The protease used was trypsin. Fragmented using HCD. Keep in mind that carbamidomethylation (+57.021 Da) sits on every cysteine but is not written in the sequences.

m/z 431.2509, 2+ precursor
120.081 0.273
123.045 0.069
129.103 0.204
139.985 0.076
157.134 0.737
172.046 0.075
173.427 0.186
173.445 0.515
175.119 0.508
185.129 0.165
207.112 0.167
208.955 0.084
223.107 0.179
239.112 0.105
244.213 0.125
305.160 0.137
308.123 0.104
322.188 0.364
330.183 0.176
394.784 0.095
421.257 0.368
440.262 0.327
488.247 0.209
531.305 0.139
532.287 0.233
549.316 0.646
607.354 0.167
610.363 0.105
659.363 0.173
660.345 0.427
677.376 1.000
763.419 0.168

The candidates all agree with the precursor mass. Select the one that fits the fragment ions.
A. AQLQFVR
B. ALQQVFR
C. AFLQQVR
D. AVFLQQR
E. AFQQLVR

ALQQVFR (B).

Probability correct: 0.99
Fragment matches: y5 at 677.376; a2 at 157.134; y4 at 549.316; y1 at 175.119; y5-17 at 660.345; y3 at 421.257; y2 at 322.188; immonium F at 120.081; y4-17 at 532.287; b2 at 185.129; y4-18 at 531.305; y2-17 at 305.160